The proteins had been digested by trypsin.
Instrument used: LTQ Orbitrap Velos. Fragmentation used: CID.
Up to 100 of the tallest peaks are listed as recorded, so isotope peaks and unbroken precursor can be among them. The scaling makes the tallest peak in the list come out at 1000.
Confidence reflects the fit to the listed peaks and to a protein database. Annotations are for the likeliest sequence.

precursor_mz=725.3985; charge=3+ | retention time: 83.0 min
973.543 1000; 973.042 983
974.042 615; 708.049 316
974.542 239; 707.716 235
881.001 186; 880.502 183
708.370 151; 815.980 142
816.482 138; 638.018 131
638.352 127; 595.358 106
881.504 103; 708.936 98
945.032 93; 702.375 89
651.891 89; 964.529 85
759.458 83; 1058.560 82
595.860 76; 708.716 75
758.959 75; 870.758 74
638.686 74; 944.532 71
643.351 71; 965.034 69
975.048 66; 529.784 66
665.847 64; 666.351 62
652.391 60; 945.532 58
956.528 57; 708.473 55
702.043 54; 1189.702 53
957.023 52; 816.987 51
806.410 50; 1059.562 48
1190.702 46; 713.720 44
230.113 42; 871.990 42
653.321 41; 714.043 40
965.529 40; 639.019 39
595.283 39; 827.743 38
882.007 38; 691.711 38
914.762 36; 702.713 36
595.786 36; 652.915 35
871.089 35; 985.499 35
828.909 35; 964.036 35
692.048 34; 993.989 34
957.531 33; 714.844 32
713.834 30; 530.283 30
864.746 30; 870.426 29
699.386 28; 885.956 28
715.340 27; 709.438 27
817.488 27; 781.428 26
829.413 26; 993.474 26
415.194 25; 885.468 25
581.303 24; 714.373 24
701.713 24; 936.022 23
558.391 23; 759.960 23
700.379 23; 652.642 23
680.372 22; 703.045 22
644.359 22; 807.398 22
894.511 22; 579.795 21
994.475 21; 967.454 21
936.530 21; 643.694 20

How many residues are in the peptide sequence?
A total of 19 residues.

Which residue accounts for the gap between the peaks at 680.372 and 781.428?
The interval measures 101.056 and matches threonine (T), residue mass 101.048.

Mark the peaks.
y4 581.303; y5 +V 680.372; y6 +T 781.428; y7 +I 894.511; y10 +PVV 1189.702; y10++ 595.358; y11++ +I 651.891; y13++ +TI 758.959; y14++ +N 815.980; y15++ +E 880.502; y16++ +Q 944.532; y17++ +G 973.042; y18+++ +Q 691.711; b2 +TQ 230.113; b4 +GQ 415.194; b9 985.499; y15-NH3++ 871.990; y16-NH3++ 936.022; y17-H2O++ 964.036; y17-NH3++ 964.529; y10++ isotope 595.860; y11++ isotope 652.391; y18+++ isotope 692.048; y13++ isotope 759.458; y13++ 2nd isotope 759.960; y14++ isotope 816.482; y14++ 2nd isotope 816.987; y14++ 3rd isotope 817.488; y15++ isotope 881.001; y15++ 2nd isotope 881.504; y15++ 3rd isotope 882.007; y16-NH3++ isotope 936.530; y16++ isotope 945.032; y16++ 2nd isotope 945.532; y17-NH3++ isotope 965.034; y17-NH3++ 2nd isotope 965.529; y17++ isotope 973.543; y17++ 2nd isotope 974.042; y17++ 3rd isotope 974.542; y10 isotope 1190.702

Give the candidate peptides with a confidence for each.
TQGQENTIIPVVITVYKDR, 0.99